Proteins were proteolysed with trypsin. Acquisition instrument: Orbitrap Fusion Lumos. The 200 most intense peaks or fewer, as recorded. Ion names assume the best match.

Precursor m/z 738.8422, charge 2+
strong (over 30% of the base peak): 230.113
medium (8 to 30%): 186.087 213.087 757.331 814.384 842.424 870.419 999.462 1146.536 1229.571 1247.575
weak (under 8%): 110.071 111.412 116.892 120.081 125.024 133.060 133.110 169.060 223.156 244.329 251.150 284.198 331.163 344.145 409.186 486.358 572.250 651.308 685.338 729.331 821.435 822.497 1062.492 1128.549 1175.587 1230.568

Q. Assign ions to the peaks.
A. 133.060 -> y1+ +N; 230.113 -> y2+ +P; 331.163 -> y3+ +T; 1128.549 -> y10+; 186.087 -> b2+ +GQ; 757.331 -> b7+; 870.419 -> b8+ +I; 999.462 -> b9+ +E; 1146.536 -> b10+ +F; 1247.575 -> b11+ +T; 213.087 -> y2-NH3+; 169.060 -> b2-NH3+; 1229.571 -> b11-H2O+; 729.331 -> a7+; 842.424 -> a8+; 223.156 -> internal HI-CO; 251.150 -> internal HI; 409.186 -> internal GDVH; 110.071 -> immonium H; 120.081 -> immonium F; 1230.568 -> b11-H2O+ 13C

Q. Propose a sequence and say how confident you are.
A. GQYGDVHIEFTPN
Posterior probability: 0.99

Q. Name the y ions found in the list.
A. y1, y2, y3 and y10.

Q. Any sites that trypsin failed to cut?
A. No site was missed.

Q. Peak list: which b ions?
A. b2, b7, b8, b9, b10 and b11.

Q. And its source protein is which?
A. Elongation factor G (fusA, P68790), residues 504 to 516; the same sequence is also encoded elsewhere (other genes: 1).